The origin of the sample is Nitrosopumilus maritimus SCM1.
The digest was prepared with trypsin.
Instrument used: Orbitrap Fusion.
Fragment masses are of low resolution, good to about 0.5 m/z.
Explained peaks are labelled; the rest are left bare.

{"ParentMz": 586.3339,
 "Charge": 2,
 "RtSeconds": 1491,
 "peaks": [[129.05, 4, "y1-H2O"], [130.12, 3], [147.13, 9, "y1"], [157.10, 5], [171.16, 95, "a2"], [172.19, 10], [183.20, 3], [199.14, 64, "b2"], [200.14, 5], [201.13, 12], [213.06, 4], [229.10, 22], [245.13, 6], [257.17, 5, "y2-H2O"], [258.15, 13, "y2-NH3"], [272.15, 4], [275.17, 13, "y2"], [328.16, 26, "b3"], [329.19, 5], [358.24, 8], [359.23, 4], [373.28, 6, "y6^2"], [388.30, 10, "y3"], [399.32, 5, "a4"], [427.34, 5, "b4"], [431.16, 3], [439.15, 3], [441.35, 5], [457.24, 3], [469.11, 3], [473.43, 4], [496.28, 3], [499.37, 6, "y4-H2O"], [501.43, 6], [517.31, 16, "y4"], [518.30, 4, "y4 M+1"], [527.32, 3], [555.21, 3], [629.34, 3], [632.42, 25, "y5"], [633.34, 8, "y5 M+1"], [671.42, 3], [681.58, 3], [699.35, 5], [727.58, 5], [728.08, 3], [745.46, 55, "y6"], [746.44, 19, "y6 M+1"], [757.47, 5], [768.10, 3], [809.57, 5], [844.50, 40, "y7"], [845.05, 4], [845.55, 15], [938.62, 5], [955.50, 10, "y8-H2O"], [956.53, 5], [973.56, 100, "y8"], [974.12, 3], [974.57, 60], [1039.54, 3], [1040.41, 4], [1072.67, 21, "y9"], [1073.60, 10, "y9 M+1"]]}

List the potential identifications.
VVEVLDEIQK
Match probability: 0.99

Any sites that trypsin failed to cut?
There are none.

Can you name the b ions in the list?
b2, b3 and b4.

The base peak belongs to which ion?
m/z 973.56 represents y8, namely the last 8 residues (EVLDEIQK), charge 1+.

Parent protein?
Proline--tRNA ligase (proS, A9A3C5), residues 385 to 394.